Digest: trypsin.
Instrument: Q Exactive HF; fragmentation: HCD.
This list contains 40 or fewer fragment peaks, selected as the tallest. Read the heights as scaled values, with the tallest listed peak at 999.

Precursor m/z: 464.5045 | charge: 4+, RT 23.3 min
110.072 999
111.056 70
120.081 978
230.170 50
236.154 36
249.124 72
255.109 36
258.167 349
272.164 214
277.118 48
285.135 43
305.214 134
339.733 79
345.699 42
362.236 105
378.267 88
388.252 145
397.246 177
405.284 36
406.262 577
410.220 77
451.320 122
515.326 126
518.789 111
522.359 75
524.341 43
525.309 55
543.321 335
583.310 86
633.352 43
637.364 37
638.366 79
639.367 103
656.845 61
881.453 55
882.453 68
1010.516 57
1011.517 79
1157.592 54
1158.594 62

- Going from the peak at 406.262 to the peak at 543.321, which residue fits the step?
  gap=137.059; residue=histidine (H); residue mass=137.059

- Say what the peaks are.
  451.32,y1
522.36,y2
339.73,y3^2
397.25,y4^2
518.79,y7^2
583.31,y8^2
656.85,y9^2
406.26,b1
543.32,b2
272.16,b2^2
345.70,b3^2
410.22,b4^2
525.31,b2-H2O
378.27,a1
515.33,a2
249.12,FE-CO internal
277.12,FE internal
285.14,HF internal
110.07,H immonium
120.08,F immonium
305.21,intact tag

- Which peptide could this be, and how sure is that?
  [+304.2071]-THFEAGDDRAK[+304.2071] (prob. 0.99)

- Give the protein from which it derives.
  Photosystem I reaction center subunit V, chloroplastic (PSAG, Q9S7N7), residues 103 to 113 (not unique: other genes encoding it, 2).

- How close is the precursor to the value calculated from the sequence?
  We calculate m/z 464.5043, so the error is +0.4 ppm.

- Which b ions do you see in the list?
  b1, b2, b3 and b4.

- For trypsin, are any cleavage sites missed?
  1, on the C-terminal side of R9.